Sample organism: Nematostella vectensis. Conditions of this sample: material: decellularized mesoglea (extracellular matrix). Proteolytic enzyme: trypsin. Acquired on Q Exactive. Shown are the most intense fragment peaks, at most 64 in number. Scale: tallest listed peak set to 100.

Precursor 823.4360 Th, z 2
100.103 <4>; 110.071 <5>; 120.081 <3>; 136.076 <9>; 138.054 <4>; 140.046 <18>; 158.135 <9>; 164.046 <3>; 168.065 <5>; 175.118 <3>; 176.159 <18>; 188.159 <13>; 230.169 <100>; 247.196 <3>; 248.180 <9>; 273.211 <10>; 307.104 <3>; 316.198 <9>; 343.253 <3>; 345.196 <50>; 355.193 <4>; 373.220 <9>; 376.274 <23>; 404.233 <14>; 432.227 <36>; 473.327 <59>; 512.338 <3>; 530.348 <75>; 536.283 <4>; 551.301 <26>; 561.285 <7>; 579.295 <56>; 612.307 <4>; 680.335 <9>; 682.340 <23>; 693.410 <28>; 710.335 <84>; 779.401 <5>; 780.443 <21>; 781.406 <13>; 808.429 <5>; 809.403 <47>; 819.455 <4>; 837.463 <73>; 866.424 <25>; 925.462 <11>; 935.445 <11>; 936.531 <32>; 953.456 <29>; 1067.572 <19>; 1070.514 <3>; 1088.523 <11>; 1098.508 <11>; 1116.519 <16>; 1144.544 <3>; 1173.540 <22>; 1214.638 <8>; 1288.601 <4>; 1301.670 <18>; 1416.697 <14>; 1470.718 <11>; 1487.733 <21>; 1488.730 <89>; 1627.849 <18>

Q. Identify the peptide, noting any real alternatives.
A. (tmt)-DSFMVGSYGPK(tmt)
Confidence: high

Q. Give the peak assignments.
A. 376.274: y1; 473.327: y2; 530.348: y3; 693.410: y4; 780.443: y5; 837.463: y6; 936.531: y7; 1067.572: y8; 1214.638: y9; 1301.670: y10; 345.196: b1; 432.227: b2; 579.295: b3; 710.335: b4; 809.403: b5; 866.424: b6; 953.456: b7; 1116.519: b8; 1173.540: b9; 512.338: y3-18; 819.455: y6-18; 561.285: b3-18; 935.445: b7-18; 1098.508: b8-18; 404.233: a2; 551.301: a3; 682.340: a4; 781.406: a5; 925.462: a7; 1088.523: a8; 120.081: Imm-F; 136.076: Imm-Y; 230.169: intact tag

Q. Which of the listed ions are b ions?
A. b1, b2, b3, b4, b5, b6, b7, b8 and b9.

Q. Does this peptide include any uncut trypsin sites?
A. Missed cleavages: none.